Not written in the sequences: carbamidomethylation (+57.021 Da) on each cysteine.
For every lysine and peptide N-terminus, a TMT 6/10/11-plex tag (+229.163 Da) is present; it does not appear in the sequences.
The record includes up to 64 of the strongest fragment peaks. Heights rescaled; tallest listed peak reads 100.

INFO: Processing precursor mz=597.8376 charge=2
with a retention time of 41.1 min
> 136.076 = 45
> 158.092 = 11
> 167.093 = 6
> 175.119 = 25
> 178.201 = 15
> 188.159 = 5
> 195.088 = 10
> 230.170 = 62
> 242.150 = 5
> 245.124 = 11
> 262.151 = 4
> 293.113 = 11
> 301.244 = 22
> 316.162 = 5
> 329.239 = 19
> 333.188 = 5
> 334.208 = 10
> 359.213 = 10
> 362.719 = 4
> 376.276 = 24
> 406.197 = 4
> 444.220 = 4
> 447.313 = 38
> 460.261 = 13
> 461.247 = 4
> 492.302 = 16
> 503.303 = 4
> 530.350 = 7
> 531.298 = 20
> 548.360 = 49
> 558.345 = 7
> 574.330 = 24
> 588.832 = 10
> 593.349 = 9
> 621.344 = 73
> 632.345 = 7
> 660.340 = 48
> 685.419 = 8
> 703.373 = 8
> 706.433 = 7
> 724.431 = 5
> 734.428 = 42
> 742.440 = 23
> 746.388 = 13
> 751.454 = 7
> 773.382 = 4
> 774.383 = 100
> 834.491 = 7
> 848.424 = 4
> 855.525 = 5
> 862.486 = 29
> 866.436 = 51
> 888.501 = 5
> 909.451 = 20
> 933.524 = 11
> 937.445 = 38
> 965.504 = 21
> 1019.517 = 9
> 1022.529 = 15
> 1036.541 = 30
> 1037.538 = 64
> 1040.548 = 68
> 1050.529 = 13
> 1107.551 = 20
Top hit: VYELQASR
Chance of being right: 99%
Share of listed intensity explained: 40%
Cleavages seen: 7 of 7
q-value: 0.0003
Protein match: Eukaryotic translation initiation factor 3 subunit L (Eif3l, Q8QZY1)
Taxon: Mus musculus
Neutral mass: 1193.661 Da
Order not shown by the fragments: none
Explained peaks:
136.08,imm(Y)
158.09,y1-NH3
175.12,y1
230.17,intact tag
245.12,y2-NH3
262.15,y2
301.24,a1
316.16,y3-NH3
329.24,b1
333.19,y3
406.20,internal-YEL
444.22,y4-NH3
461.25,y4
492.30,b2
574.33,y5
588.83,parent-H2O++
593.35,a3
621.34,b3
703.37,y6
706.43,a4
734.43,b4
834.49,a5
848.42,y7-H2O
862.49,b5
866.44,y7
933.52,b6
Likely interfering peptide: ETAENYLGHTAK (3+, m/z 597.99): y1 376.28, y2 447.31, b2 460.26, b3 531.30, y3 548.36, b4 660.34, y4 685.42, y5 742.44, b5 774.38, y6 855.53, b6 937.45, b7 1050.53, b8 1107.55

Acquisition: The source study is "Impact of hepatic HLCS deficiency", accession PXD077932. The sample comes from Mus musculus. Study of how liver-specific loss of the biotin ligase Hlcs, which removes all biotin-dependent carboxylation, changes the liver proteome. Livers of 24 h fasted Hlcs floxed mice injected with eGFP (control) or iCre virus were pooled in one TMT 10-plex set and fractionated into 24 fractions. Experimental condition: run type: fraction series; material: liver; genotype: Hlcs floxed; time: 24 h fasted; tmt mix: eGFP-injected control and iCre-injected Hlcs liver knockout; fraction: 14. The peptides result from digestion with trypsin. These are HCD spectra acquired on Orbitrap Fusion Lumos.